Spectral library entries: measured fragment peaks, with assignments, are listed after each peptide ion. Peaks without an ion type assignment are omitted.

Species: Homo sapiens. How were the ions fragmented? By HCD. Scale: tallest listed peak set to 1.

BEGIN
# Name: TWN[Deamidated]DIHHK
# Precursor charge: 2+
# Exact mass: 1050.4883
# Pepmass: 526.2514
M/Z,norm. int.,ion
110.071,0.200,H immonium
129.102,0.085,y(1)-H2O
147.112,0.036,y(1)
159.092,0.175,W immonium
260.139,0.853,a(2)
266.161,0.109,y(2)-H2O
275.124,0.078,internal-HH
284.171,0.226,y(2)
288.134,0.311,b(2)
421.229,0.043,y(3)
467.216,0.161,y(7)-NH3++
475.727,0.122,y(7)++
481.203,0.130,internal-N[Deamidated]DIH
534.314,0.156,y(4)
649.342,0.099,y(5)
746.359,0.102,y(6)-H2O
764.366,1.000,y(6)
END
Confidence in the match: near certain, 99%

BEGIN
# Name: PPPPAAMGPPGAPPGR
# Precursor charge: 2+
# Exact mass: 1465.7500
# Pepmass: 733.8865
M/Z,norm. int.,ion
167.119,0.065,a(2)
175.120,0.016,y(1)
195.113,0.132,b(2)
240.136,0.038,internal-PAA
266.151,0.022,internal-PPA
329.196,0.037,y(3)
337.188,0.043,internal-PPAA
409.221,0.022,y(4)-NH3
426.248,0.093,y(4)
468.230,0.021,internal-PPAAM
525.251,0.017,internal-PPAAMG
588.307,0.087,y(13)++
636.831,1.000,y(14)++
651.360,0.017,y(7)
685.356,0.588,y(15)++
719.357,0.015,b(8)
748.409,0.109,y(8)
805.431,0.152,y(9)
936.475,0.077,y(10)
1007.516,0.044,y(11)
1041.522,0.037,b(12)
1078.560,0.042,y(12)
1175.601,0.199,y(13)
1272.651,0.363,y(14)
1369.708,0.018,y(15)
END
Confidence in the match: near certain, 99%

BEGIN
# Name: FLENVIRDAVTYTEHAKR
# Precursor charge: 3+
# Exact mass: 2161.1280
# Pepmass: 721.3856
M/Z,norm. int.,ion
120.081,0.730,F immonium
136.076,0.268,Y immonium
175.119,0.281,y(1)
233.165,0.999,a(2)
256.159,0.142,y(4)++
261.160,0.373,b(2)
371.204,0.100,y(6)++
374.250,0.110,y(3)
452.735,0.121,y(7)++
494.264,0.132,b(8)++
511.310,0.386,y(4)
640.351,0.218,y(5)
723.880,0.076,y(12)++
741.401,0.466,y(6)
771.908,0.073,y(13)-NH3++
780.418,0.149,y(13)++
829.955,0.123,y(14)++
878.469,0.072,y(15)-NH3++
886.976,0.307,y(15)++
904.464,0.321,y(7)
942.491,0.166,y(16)-H2O++
942.988,0.259,y(16)-NH3++
951.496,0.786,y(16)++
951.997,1.000,y(16)++ iso1
987.521,0.097,b(8)
999.531,0.069,y(17)-NH3++
1005.514,0.377,y(8)
1008.039,0.264,y(17)++
1058.563,0.169,b(9)
1104.589,0.067,y(9)
1129.645,0.077,a(10)
1157.632,0.117,b(10)
END
Confidence in the match: near certain, 99%